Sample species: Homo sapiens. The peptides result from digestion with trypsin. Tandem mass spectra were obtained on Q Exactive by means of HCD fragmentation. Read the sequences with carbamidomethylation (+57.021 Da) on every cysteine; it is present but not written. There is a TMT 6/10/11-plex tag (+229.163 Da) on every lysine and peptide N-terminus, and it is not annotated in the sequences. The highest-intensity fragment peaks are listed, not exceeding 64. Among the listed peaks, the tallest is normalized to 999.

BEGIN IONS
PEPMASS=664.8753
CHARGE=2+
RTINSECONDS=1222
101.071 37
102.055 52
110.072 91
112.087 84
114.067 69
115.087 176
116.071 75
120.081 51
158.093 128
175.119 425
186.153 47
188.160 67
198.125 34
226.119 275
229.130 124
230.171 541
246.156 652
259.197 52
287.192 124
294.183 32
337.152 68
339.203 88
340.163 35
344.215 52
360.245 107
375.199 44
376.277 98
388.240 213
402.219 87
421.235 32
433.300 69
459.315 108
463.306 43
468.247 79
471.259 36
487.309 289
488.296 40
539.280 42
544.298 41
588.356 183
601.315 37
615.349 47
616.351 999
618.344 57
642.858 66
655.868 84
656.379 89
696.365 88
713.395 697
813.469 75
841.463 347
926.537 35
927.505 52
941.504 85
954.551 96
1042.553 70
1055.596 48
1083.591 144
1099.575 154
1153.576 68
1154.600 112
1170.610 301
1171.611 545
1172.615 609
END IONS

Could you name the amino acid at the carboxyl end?
Arginine, written R.

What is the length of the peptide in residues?
10 residues long.

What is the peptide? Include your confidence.
GTVEPQLEAR - 99%

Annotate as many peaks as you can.
y1 (175.119), y2 (246.156), y3 (375.199), y8 (941.504), y8²⁺ (471.259), y9 (1042.553), b1 (287.192), b2 (388.240), b3 (487.309), b4 (616.351), b6 (841.463), b7 (954.551), b8 (1083.591), y1-NH3 (158.093), y2-NH3 (229.130), y6-NH3 (696.365), a1 (259.197), a2 (360.245), a3 (459.315), a4 (588.356), a6 (813.469), a8 (1055.596), parent-H2O²⁺ (655.868), int(PQ-CO) (198.125), int(PQ) (226.119), int(PQL) (339.203), int(EPQL) (468.247), int(PQLEA) (539.280), imm(Q) (101.071), imm(E) (102.055), imm(R-NH3) (112.087), whole tag (230.171)

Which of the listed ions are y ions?
y1, y2, y3, y8 and y9.

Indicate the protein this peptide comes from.
Filamin-A (FLNA, P21333), residues 428 to 437.

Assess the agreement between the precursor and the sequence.
m/z calculated: 664.8722. Resulting error: +4.6 ppm.

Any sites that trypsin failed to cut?
The peptide contains none.